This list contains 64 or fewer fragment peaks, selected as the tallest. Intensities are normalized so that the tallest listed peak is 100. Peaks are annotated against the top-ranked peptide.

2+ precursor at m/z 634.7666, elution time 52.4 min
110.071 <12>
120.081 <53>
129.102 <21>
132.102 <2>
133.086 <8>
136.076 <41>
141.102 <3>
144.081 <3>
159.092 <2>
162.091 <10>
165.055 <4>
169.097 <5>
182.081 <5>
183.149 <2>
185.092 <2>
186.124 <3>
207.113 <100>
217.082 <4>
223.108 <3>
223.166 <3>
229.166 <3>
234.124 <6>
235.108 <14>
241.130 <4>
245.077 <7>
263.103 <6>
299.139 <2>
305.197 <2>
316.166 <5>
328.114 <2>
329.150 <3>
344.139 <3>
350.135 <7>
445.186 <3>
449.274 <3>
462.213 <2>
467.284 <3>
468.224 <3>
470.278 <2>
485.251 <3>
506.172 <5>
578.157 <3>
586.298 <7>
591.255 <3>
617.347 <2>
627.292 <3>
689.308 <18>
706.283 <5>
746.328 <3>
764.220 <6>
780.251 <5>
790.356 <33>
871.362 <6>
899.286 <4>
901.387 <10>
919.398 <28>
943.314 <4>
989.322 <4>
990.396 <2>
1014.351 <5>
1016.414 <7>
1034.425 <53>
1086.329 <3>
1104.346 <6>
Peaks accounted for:
- imm F, 120.081
- imm Y, 136.076
- y_1, 182.081
- a_2, 207.113
- internal DE-28, 217.082
- b_2, 235.108
- internal DE, 245.077
- internal FD, 263.103
- y_2, 329.150
- b_3, 350.135
- internal TCTR, 462.213
- y_3-17, 468.224
- y_3, 485.251
- y_4, 586.298
- y_9(2+), 591.255
- y_5, 689.308
- y_6, 790.356
- y_7-18, 901.387
- y_7, 919.398
- y_8-18, 1016.414
- y_8, 1034.425
ID: SFDETCTRFY (prob. 0.99)
Modifications: none | Molecular formula: C56H77N13O19S | Calculated monoisotopic mass: 1267.5179 Da | Error: +0.6 ppm | Bond coverage: 9 of 9 | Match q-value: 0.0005 | Neutral mass: 1267.519 Da | Residues whose order the peaks leave open: none

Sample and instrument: Source species: Homo sapiens. Experimental condition: material: lung tumor tissue; clinical group: non-small cell lung carcinoma; extract: MHC class I immunoprecipitation (W6/32), eluted peptides. These peptides were analyzed without prior protease digestion. The data come from orbitrap.